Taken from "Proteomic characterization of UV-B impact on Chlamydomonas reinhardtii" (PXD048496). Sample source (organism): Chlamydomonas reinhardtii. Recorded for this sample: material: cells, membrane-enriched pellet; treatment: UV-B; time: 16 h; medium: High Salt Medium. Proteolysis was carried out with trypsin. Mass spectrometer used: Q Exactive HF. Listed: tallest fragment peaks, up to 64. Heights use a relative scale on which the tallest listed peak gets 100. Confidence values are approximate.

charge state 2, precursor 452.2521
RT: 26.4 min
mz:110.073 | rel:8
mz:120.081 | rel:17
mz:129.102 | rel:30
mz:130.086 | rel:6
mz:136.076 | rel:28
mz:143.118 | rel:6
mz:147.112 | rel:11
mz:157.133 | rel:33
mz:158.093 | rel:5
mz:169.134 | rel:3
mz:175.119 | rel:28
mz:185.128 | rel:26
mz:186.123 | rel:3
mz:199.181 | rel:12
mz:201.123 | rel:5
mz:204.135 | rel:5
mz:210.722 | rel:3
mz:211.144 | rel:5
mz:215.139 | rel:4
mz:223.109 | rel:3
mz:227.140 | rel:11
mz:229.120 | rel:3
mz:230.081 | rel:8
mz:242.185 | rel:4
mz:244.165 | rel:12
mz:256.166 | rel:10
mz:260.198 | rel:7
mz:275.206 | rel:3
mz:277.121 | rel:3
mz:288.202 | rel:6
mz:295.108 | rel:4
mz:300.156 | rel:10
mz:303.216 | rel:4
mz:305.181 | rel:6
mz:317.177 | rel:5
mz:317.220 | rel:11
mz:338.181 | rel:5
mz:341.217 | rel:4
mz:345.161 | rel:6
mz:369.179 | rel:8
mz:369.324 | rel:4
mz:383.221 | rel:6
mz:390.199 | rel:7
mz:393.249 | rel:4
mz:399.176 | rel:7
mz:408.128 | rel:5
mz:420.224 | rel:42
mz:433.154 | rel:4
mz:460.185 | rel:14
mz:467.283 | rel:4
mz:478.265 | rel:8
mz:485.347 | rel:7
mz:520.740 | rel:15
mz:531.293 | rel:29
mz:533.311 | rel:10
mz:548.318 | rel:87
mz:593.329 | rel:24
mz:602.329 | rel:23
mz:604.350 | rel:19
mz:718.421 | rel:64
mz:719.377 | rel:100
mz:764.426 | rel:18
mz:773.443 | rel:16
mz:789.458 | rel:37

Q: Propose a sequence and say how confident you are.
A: ALDAIC[+57.0215]LK
Probability correct: 99%

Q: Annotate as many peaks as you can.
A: y1-H2O 129.102 | y1-NH3 130.086 | y1 147.112 | a2 157.133 | b2 185.128 | y2-H2O 242.185 | y2 260.198 | b3 300.156 | int(AIC[+57.0215]) 345.161 | y3 420.224 | int(DAIC[+57.0215]) 460.185 | y4 533.311 | y5 604.350 | y6 719.377

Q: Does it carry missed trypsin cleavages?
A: Zero.

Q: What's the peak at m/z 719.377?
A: What appears at m/z 719.377 is y6, namely the last 6 residues (DAICLK), charge 1+.